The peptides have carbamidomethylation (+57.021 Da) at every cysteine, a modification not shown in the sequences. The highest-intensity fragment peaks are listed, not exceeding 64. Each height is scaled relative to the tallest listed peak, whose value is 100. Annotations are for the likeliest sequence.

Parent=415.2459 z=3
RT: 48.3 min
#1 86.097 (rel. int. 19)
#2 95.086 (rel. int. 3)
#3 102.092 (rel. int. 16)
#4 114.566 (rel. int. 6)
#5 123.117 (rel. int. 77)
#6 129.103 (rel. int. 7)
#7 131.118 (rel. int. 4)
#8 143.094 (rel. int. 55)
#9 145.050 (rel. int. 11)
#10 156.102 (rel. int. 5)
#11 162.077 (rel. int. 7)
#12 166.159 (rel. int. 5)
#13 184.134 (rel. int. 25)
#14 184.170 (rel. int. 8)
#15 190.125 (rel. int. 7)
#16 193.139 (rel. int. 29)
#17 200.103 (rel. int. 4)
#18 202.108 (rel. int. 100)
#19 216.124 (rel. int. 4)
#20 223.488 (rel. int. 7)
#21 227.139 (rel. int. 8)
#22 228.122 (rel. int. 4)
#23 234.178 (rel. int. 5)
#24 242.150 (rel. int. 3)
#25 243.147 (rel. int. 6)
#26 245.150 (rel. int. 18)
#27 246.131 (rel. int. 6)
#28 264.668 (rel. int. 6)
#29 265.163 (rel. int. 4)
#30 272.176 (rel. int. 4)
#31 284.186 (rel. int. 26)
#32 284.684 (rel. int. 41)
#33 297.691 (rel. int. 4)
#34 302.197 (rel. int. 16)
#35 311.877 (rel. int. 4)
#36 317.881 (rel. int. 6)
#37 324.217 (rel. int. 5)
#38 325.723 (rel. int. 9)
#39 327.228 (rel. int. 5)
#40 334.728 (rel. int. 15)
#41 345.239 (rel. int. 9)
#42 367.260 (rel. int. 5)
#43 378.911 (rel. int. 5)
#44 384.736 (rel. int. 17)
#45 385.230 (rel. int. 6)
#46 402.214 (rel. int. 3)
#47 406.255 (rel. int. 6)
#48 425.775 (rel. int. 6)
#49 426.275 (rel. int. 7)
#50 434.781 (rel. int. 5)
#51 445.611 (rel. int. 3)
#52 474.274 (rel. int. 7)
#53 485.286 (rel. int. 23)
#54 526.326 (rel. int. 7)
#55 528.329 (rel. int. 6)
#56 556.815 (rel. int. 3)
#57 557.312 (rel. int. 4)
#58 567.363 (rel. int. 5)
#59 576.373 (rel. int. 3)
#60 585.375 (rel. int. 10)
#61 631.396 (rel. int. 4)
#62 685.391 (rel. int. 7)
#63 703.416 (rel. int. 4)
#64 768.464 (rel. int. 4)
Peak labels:
86.10  imm L/I
129.10  y1-H2O
242.15  b2
474.27  y4
556.82  y9-H2O++
557.31  y9-NH3++
703.42  y6
Candidates, best first:
* IQWITKPVMK, 90%
Modified residues: none
Theoretical neutral mass: 1242.7159 Da
Mass error: +0.0 ppm
Share of listed intensity explained: 6%
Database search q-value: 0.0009
Species: Ectocarpus siliculosus
Precursor neutral mass: 1242.716 Da
Order taken from the database: I1-Q2, W3-I4, T5-K6, P7-K10

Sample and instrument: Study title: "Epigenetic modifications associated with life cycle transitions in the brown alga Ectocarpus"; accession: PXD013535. The sample analysed here came from Ectocarpus siliculosus. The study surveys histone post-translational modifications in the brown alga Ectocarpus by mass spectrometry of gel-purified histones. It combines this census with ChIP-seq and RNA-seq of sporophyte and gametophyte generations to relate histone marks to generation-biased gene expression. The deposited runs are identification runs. Conditions of this sample: strain: Ec32; material: histones from isolated nuclei; extract: acid-extracted histones, SDS-PAGE gel band, protease digest. The proteins had been digested by trypsin. The spectra come from Q Exactive HF-X, and fragmentation was by HCD.